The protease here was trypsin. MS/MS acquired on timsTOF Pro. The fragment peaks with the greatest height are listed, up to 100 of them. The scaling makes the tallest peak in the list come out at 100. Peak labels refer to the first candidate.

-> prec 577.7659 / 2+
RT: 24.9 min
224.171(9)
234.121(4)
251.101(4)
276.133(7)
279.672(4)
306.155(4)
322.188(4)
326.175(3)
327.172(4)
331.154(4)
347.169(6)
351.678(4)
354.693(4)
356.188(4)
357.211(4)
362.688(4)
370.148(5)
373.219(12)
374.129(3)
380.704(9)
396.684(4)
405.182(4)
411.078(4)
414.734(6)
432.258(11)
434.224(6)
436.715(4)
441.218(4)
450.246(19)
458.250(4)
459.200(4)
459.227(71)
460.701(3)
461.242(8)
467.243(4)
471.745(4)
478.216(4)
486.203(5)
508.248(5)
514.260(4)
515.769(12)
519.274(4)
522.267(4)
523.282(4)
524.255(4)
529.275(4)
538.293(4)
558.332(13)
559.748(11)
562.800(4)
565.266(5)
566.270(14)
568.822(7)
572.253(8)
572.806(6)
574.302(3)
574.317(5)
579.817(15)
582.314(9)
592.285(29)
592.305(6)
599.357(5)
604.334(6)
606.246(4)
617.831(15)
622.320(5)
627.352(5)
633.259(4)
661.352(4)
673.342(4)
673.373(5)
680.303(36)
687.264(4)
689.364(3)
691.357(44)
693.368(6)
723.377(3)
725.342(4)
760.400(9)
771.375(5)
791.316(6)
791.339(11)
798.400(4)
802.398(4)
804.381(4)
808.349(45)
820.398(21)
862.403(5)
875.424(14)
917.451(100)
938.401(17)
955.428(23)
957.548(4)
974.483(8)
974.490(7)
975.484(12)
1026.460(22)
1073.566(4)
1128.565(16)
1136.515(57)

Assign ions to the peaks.
y2 322.188, b3 347.169, y3 450.246, y7 2+ 478.216, y4 565.266, b5-H2O 572.253, y5 680.303, b6-H2O 687.264, y6-NH3 791.339, y6 808.349, y7-NH3 938.401, y7 955.428, y8 1026.460

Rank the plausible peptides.
QAFQDDQFR
ID confidence: 99%

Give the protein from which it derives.
Threonine synthase (CCNA_03510, A0A0H3CCG0), residues 203 to 211.

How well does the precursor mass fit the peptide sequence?
Theory gives m/z 577.7649; the error is then +1.7 ppm.